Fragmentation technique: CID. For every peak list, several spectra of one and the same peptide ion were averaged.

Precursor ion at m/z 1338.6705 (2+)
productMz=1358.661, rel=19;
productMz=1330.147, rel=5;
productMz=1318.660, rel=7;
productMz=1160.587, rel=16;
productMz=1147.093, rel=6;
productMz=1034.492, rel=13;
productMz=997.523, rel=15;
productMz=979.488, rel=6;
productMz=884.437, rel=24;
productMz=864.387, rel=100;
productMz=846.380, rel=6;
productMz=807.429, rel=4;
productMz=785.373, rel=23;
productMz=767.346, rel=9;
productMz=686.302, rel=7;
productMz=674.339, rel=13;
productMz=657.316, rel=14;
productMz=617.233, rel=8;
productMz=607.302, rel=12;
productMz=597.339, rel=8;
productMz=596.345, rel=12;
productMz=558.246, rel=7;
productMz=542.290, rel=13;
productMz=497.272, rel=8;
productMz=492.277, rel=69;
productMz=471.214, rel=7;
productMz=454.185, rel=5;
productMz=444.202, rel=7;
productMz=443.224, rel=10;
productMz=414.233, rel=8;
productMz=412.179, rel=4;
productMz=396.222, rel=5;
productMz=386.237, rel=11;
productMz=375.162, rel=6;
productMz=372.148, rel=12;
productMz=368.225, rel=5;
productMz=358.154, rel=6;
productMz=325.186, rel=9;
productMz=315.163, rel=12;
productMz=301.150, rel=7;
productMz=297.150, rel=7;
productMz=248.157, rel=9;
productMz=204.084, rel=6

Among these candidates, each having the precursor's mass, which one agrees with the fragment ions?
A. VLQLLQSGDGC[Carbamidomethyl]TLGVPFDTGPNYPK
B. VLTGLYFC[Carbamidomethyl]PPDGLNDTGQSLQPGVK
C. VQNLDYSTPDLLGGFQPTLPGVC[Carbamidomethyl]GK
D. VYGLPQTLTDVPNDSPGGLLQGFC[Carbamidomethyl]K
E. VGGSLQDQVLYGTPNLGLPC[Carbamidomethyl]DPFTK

Choice E, VGGSLQDQVLYGTPNLGLPC[Carbamidomethyl]DPFTK. b and y ions matched to peaks: 0 for A, 0 for B, 0 for C, 1 for D and 16 for E.

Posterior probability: 0.99
Identified fragments:
| m/z | ion |
|---|---|
| 248.16 | y2 |
| 492.28 | y4 |
| 607.30 | y5 |
| 767.35 | y6 |
| 864.39 | y7 |
| 1034.49 | y9 |
| 1358.66 | y12 |
| 301.15 | b4 |
| 414.23 | b5 |
| 542.29 | b6 |
| 657.32 | b7 |
| 785.37 | b8 |
| 884.44 | b9 |
| 997.52 | b10 |
| 1160.59 | b11 |
| 1318.66 | b13 |
| 846.38 | y7-H2O |
| 396.22 | b5-H2O |
| 386.24 | a5 |
| 1330.15 | precursor-NH3++ |
| 315.16 | internal GGSL |
| 325.19 | internal PNL |
| 372.15 | internal QDQ |
| 444.20 | internal SLQD |
| 471.21 | internal QDQV |
| 617.23 | internal PC[Carbamidomethyl]DPF |